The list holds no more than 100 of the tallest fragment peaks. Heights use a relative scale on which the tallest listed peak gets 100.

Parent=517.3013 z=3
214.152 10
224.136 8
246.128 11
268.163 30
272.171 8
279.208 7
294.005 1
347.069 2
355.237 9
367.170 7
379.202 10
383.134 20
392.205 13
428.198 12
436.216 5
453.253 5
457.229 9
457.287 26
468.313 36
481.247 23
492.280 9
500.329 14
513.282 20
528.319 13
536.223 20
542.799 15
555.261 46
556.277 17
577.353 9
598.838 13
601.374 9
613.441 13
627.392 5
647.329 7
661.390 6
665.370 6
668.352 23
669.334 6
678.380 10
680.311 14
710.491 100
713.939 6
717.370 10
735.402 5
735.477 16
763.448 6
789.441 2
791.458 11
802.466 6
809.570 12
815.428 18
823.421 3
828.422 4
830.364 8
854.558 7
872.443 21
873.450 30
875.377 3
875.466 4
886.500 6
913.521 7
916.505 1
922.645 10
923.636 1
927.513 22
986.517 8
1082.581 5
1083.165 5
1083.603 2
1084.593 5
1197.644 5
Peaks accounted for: 355.237 = b3+, 392.205 = y3+, 468.313 = b4+, 481.247 = int(GFLY), 513.282 = int(LYVH), 528.319 = int(PLGFL), 555.261 = y4+, 668.352 = y5+, 735.477 = b7+, 815.428 = y6+, 872.443 = y7+, 1082.581 = y9+
Match: LLQLPLGFLYVHH
Certainty: 99%
Mods: none | Formula: C77H116N18O16 | Theoretical neutral mass: 1548.8817 Da | Mass error: +0.3 ppm | Matched intensity: 28% | Taxon: Homo sapiens | Order taken from the database: L1-Q3, P5-L6, V11-H13

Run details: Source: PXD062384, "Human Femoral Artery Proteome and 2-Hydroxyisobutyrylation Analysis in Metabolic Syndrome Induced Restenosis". In terms of species, the sample is from Homo sapiens. Enzyme: trypsin. Data were collected on timsTOF Pro. Multiply charged fragments may be listed at their singly charged m/z, since the data were charge-deconvoluted.